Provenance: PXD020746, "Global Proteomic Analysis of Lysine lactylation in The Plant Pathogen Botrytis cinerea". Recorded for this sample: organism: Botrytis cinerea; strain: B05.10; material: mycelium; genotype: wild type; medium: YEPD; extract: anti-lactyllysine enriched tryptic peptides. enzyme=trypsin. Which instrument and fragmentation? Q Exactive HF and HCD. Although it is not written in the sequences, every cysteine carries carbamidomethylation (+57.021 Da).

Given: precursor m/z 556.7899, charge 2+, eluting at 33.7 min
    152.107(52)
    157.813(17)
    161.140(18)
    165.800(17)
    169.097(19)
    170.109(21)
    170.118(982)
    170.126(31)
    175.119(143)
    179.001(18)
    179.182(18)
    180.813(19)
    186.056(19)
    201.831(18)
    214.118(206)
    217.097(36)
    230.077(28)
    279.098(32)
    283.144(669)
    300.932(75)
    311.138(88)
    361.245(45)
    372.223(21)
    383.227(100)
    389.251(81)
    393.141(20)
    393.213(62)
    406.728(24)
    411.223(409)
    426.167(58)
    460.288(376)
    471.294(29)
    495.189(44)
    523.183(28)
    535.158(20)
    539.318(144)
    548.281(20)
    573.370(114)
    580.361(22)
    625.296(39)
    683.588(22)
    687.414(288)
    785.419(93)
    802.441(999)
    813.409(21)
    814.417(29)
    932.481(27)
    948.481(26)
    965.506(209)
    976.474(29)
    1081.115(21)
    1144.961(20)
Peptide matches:
1. FYDNLAK[hydroxyisobutyryl]R	90%
Chemical formula: C51H77N13O15
Theoretical neutral mass: 1111.5662 Da
Precursor error: -0.9 ppm
Bond coverage: 7 of 7
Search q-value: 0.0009
Fragment ions:
    152.107(52) (?)
    157.813(17) (?)
    161.140(18) (?)
    165.800(17) (?)
    169.097(19) (?)
    170.109(21) (?)
    170.118(982) (?)
    170.126(31) (?)
    175.119(143) (y1)
    179.001(18) (?)
    179.182(18) (?)
    180.813(19) (?)
    186.056(19) (?)
    201.831(18) (?)
    214.118(206) (?)
    217.097(36) (?)
    230.077(28) (internal DN)
    279.098(32) (internal YD)
    283.144(669) (a2)
    300.932(75) (?)
    311.138(88) (b2)
    361.245(45) (?)
    372.223(21) (y2-NH3)
    383.227(100) (?)
    389.251(81) (y2)
    393.141(20) (internal YDN)
    393.213(62) (y6-NH3^2)
    406.728(24) (?)
    411.223(409) (?)
    426.167(58) (b3)
    460.288(376) (y3)
    471.294(29) (?)
    495.189(44) (?)
    523.183(28) (b4-NH3)
    535.158(20) (?)
    539.318(144) (?)
    548.281(20) (prec-NH3^2)
    573.370(114) (y4)
    580.361(22) (?)
    625.296(39) (?)
    683.588(22) (?)
    687.414(288) (y5)
    785.419(93) (y6-NH3)
    802.441(999) (y6)
    813.409(21) (?)
    814.417(29) (?)
    932.481(27) (?)
    948.481(26) (y7-NH3)
    965.506(209) (y7)
    976.474(29) (?)
    1081.115(21) (?)
    1144.961(20) (?)